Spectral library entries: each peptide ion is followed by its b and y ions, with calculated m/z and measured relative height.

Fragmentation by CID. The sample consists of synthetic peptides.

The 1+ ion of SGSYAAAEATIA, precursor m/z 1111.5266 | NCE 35
mz 608.267 intens 323 b7
mz 737.310 intens 1290 b8
mz 808.347 intens 1936 b9
mz 909.395 intens 3225 b10
mz 1022.479 intens 10000 b11

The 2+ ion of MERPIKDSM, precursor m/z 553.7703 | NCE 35
mz 237.090 intens 2142 y2
mz 261.090 intens 714 b2
mz 297.152 intens 286 y5^2+
mz 352.117 intens 428 y3
mz 378.215 intens 571 b6^2+
mz 417.191 intens 4429 b3
mz 423.729 intens 5430 y7^2+
mz 435.729 intens 9429 b7^2+
mz 479.245 intens 10000 b8^2+
mz 480.212 intens 3428 y4
mz 488.250 intens 9858 y8^2+
mz 514.244 intens 714 b4
mz 593.296 intens 286 y5
mz 627.328 intens 5430 b5
mz 690.349 intens 3000 y6
mz 755.423 intens 7573 b6
mz 846.450 intens 1285 y7
mz 870.450 intens 5142 b7
mz 957.482 intens 714 b8
mz 975.493 intens 1571 y8

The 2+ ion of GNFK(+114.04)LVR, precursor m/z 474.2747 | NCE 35
mz 172.072 intens 900 b2
mz 175.119 intens 3101 y1
mz 274.187 intens 5200 y2
mz 319.140 intens 800 b3
mz 387.271 intens 4800 y3
mz 388.742 intens 10000 y5^2+
mz 445.764 intens 2300 y6^2+
mz 561.278 intens 1600 b4
mz 629.409 intens 3701 y4
mz 674.362 intens 2300 b5
mz 773.430 intens 3899 b6
mz 776.478 intens 1801 y5

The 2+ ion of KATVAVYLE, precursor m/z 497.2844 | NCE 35
mz 148.060 intens 1200 y1
mz 261.145 intens 2100 y2
mz 301.187 intens 100 b3
mz 367.216 intens 800 b7^2+
mz 400.255 intens 1100 b4
mz 424.208 intens 10000 y3
mz 471.293 intens 1300 b5
mz 523.276 intens 1000 y4
mz 570.361 intens 8101 b6
mz 594.313 intens 1100 y5
mz 693.382 intens 200 y6
mz 733.424 intens 5298 b7
mz 846.508 intens 8599 b8

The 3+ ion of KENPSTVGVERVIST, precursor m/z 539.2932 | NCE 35
mz 207.098 intens 781 y2
mz 456.743 intens 312 b9^2+
mz 521.264 intens 469 b10^2+
mz 530.803 intens 312 y10^2+
mz 599.315 intens 156 b11^2+
mz 648.849 intens 1094 b12^2+
mz 704.394 intens 156 y6
mz 705.391 intens 10000 b13^2+
mz 748.907 intens 1875 b14^2+

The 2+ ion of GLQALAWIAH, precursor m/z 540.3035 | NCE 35
mz 156.077 intens 300 y1
mz 171.113 intens 300 b2
mz 227.114 intens 1100 y2
mz 299.171 intens 1500 b3
mz 340.198 intens 3601 y3
mz 355.703 intens 300 y6^2+
mz 370.208 intens 2300 b4
mz 455.251 intens 5498 y8^2+
mz 483.293 intens 7798 b5
mz 511.793 intens 600 y9^2+
mz 526.277 intens 10000 y4
mz 554.330 intens 7202 b6
mz 597.314 intens 9902 y5
mz 710.398 intens 3701 y6
mz 740.409 intens 3899 b7
mz 781.436 intens 4099 y7
mz 853.493 intens 1899 b8
mz 909.494 intens 700 y8
mz 924.530 intens 1600 b9

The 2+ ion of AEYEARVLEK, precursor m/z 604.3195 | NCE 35
mz 201.087 intens 700 b2
mz 276.155 intens 800 y2
mz 358.227 intens 400 y6^2+
mz 364.150 intens 500 b3
mz 389.239 intens 500 y3
mz 422.748 intens 200 y7^2+
mz 488.308 intens 600 y4
mz 493.193 intens 300 b4
mz 504.280 intens 10000 y8^2+
mz 531.267 intens 100 b9^2+
mz 564.230 intens 100 b5
mz 568.801 intens 1700 y9^2+
mz 644.409 intens 700 y5
mz 715.446 intens 2600 y6
mz 720.331 intens 900 b6
mz 819.400 intens 1400 b7
mz 844.489 intens 1899 y7
mz 932.484 intens 4099 b8
mz 1007.552 intens 2500 y8
mz 1061.526 intens 4700 b9

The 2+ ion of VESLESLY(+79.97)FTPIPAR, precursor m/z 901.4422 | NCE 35
mz 316.150 intens 200 b3
mz 343.209 intens 4399 y3
mz 429.234 intens 300 b4
mz 456.293 intens 300 y4
mz 553.346 intens 10000 y5
mz 558.277 intens 800 b5
mz 622.807 intens 200 y10^2+
mz 645.309 intens 300 b6
mz 654.393 intens 4800 y6
mz 687.329 intens 200 y11^2+
mz 743.871 intens 300 y12^2+
mz 758.393 intens 1000 b7
mz 787.387 intens 1000 y13^2+
mz 801.462 intens 3501 y7
mz 851.908 intens 300 y14^2+
mz 1001.423 intens 1600 b8
mz 1044.491 intens 5898 y8
mz 1148.491 intens 2200 b9
mz 1157.575 intens 1801 y9
mz 1244.608 intens 5200 y10
mz 1249.539 intens 3899 b10
mz 1346.592 intens 100 b11
mz 1373.650 intens 1100 y11
mz 1459.676 intens 4600 b12
mz 1486.734 intens 200 y12
mz 1573.766 intens 300 y13
mz 1627.766 intens 500 b14

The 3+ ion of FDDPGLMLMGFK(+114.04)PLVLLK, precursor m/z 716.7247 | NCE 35
mz 236.678 intens 200 y4^2+
mz 260.197 intens 400 y2
mz 263.103 intens 3999 b2
mz 341.747 intens 400 y6^2+
mz 373.281 intens 1801 y3
mz 378.130 intens 7598 b3
mz 462.816 intens 2200 y7^2+
mz 472.349 intens 500 y4
mz 475.182 intens 400 b4
mz 532.204 intens 400 b5
mz 536.350 intens 1000 y8^2+
mz 564.861 intens 5098 y9^2+
mz 585.433 intens 400 y5
mz 630.381 intens 5400 y10^2+
mz 645.288 intens 2300 b6
mz 682.486 intens 7900 y6
mz 686.923 intens 3101 y11^2+
mz 733.844 intens 500 b12^2+
mz 752.443 intens 10000 y12^2+
mz 776.328 intens 2000 b7
mz 782.370 intens 100 b13^2+
mz 808.985 intens 1100 y13^2+
mz 837.496 intens 7202 y14^2+
mz 838.912 intens 2700 b14^2+
mz 888.447 intens 600 b15^2+
mz 889.412 intens 1801 b8
mz 924.624 intens 1700 y7
mz 1001.049 intens 8398 y17^2+
mz 1020.453 intens 1200 b9
mz 1071.693 intens 500 y8
mz 1077.474 intens 500 b10
mz 1128.714 intens 2400 y9
mz 1224.543 intens 300 b11
mz 1259.754 intens 900 y10
mz 1372.839 intens 300 y11
mz 1503.879 intens 100 y12

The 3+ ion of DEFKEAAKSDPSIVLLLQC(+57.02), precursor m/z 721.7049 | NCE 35
mz 307.107 intens 700 y2
mz 420.191 intens 800 y3
mz 533.275 intens 400 y4
mz 561.259 intens 400 b10^2+
mz 646.359 intens 600 y5
mz 709.844 intens 800 b13^2+
mz 745.428 intens 500 y6
mz 759.378 intens 1400 b14^2+
mz 791.357 intens 400 b7
mz 815.920 intens 2000 b15^2+
mz 858.512 intens 200 y7
mz 872.462 intens 5400 b16^2+
mz 929.004 intens 5801 b17^2+
mz 993.033 intens 10000 b18^2+
mz 1121.511 intens 100 b10

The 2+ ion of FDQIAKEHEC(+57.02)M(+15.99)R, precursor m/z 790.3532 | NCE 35
mz 263.103 intens 658 b2
mz 322.154 intens 526 y2
mz 391.161 intens 4736 b3
mz 416.714 intens 658 b7^2+
mz 482.185 intens 3816 y3
mz 485.243 intens 132 b8^2+
mz 503.216 intens 526 y7^2+
mz 504.245 intens 1316 b4
mz 538.734 intens 1710 y8^2+
mz 575.282 intens 3289 b5
mz 595.276 intens 526 y9^2+
mz 611.228 intens 3027 y4
mz 659.306 intens 8555 y10^2+
mz 703.377 intens 1578 b6
mz 716.819 intens 1184 y11^2+
mz 748.286 intens 7896 y5
mz 832.420 intens 5264 b7
mz 877.329 intens 10000 y6
mz 969.479 intens 3027 b8
mz 1005.424 intens 5923 y7
mz 1076.461 intens 8945 y8
mz 1098.521 intens 5000 b9
mz 1189.545 intens 1448 y9
mz 1258.552 intens 395 b10
mz 1405.588 intens 789 b11

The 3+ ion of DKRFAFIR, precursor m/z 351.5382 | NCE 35
mz 175.119 intens 953 y1
mz 200.619 intens 238 b3^2+
mz 218.139 intens 1190 y3^2+
mz 244.129 intens 714 b2
mz 274.153 intens 7145 b4^2+
mz 288.203 intens 4049 y2
mz 309.672 intens 1190 b5^2+
mz 327.192 intens 476 y5^2+
mz 383.206 intens 953 b6^2+
mz 400.230 intens 476 b3
mz 405.243 intens 10000 y6^2+
mz 435.271 intens 7384 y3
mz 439.748 intens 476 b7^2+
mz 469.290 intens 5238 y7^2+
mz 506.309 intens 1429 y4
mz 618.336 intens 238 b5
mz 653.377 intens 476 y5

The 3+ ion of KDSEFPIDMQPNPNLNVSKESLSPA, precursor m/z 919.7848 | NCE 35
mz 274.140 intens 200 y3
mz 596.271 intens 200 b10^2+
mz 607.272 intens 800 b5
mz 678.362 intens 700 y13^2+
mz 701.819 intens 200 b12^2+
mz 731.393 intens 300 y7
mz 783.910 intens 2300 y15^2+
mz 817.409 intens 500 b7
mz 818.425 intens 1200 y8
mz 847.939 intens 600 y16^2+
mz 863.909 intens 700 b15^2+
mz 932.436 intens 300 b8
mz 970.465 intens 800 b17^2+
mz 1013.981 intens 100 b18^2+
mz 1031.537 intens 600 y10
mz 1063.476 intens 500 b9
mz 1076.041 intens 1600 y20^2+
mz 1078.028 intens 200 b19^2+
mz 1142.549 intens 300 b20^2+
mz 1144.621 intens 200 y11
mz 1149.575 intens 200 y21^2+
mz 1186.065 intens 400 b21^2+
mz 1191.535 intens 1400 b10
mz 1242.607 intens 3701 b22^2+
mz 1286.123 intens 10000 b23^2+
mz 1355.717 intens 300 y13
mz 1402.631 intens 400 b12
mz 1566.812 intens 100 y15